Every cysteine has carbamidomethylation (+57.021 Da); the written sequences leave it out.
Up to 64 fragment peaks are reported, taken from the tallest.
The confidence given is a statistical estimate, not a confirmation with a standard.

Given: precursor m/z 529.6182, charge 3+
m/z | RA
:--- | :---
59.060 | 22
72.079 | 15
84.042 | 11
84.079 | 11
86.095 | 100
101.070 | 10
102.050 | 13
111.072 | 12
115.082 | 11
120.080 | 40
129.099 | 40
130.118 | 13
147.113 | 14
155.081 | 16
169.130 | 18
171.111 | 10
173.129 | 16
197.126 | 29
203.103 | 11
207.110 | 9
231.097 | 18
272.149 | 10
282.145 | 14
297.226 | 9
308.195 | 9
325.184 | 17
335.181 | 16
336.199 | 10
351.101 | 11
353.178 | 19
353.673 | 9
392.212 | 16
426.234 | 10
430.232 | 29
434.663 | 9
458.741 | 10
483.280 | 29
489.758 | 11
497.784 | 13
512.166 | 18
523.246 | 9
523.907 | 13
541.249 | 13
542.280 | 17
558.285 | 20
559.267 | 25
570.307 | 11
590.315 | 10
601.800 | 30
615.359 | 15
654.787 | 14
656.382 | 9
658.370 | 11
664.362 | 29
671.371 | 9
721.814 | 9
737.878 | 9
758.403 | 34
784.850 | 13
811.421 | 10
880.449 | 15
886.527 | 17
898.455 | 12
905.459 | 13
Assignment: EEVKPVFSLQGPEK (99%)
Molecular formula: C72H115N17O23
Calculated monoisotopic mass: 1585.8352 Da
Mass error: -1.5 ppm
Source protein: Band 7 domain-containing protein (L484_001583, W9QC73)
Protein positions: 444-457
Precursor neutral mass: 1585.833 Da
Fragment annotation: imm. L/I = 86.095; imm. F = 120.080; y7 = 758.403; b6-H2O = 664.362; y4 = 430.232; y5 = 558.285; a2 = 231.097; y11++ = 615.359; imm. V = 72.079; y1 = 147.113; y8 = 905.459; b8-H2O = 898.455; b10-H2O++ = 570.307; b8++ = 458.741; b7-H2O = 811.421; imm. Q = 101.070; y6 = 671.371

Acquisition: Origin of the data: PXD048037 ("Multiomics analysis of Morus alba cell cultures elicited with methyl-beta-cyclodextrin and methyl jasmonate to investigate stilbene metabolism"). Species: Morus alba. Sample details: material: suspension culture cells; extract: total protein, phenol extraction, tryptic digest. Digest: trypsin. Instrument: 6550 iFunnel Q-TOF LC/MS; fragmentation: CID.